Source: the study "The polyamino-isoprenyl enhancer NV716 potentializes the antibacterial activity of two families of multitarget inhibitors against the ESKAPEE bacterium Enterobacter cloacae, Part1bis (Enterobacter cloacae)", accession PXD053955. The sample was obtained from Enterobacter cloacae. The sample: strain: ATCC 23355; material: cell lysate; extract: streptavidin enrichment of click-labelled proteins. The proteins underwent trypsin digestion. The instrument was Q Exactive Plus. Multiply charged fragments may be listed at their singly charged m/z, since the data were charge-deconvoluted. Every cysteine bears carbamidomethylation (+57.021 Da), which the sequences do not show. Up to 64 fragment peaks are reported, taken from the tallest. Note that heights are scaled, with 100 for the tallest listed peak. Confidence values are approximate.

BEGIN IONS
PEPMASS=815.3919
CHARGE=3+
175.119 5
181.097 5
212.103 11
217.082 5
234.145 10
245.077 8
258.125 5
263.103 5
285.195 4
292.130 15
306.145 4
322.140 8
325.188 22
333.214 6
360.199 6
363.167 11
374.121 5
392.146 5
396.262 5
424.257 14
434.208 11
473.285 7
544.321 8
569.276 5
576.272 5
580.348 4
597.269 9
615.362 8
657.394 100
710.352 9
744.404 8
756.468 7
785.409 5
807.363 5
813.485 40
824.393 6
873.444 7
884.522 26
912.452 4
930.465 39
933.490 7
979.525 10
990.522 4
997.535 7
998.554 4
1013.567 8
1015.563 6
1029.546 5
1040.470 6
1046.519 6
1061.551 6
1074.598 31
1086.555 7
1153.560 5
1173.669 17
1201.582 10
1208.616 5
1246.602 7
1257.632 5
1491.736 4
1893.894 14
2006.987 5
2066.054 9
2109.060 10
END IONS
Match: YQAAYLNSEFDEEAGVPNLVSK (high, 99%)
Mods: none
Precursor error: -0.2 ppm
Cleavages seen: 15 of 21
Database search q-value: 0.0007
Peak assignments: 212.103 -> int. PN; 217.082 -> int. SE; 234.145 -> y2; 245.077 -> int. DE; 263.103 -> int. FD; 292.130 -> b2; 306.145 -> int. AAY; 325.188 -> int. PNL; 333.214 -> y3; 363.167 -> b3; 374.121 -> int. DEE; 392.146 -> int. EFD; 424.257 -> int. VPNL; 434.208 -> b4; 569.276 -> a5; 597.269 -> b5; 657.394 -> y6; 710.352 -> b6; 756.468 -> y7; 807.363 -> b7-17; 813.485 -> y8; 824.393 -> b7; 884.522 -> y9; 1013.567 -> y10; 1040.470 -> b9; 1257.632 -> y12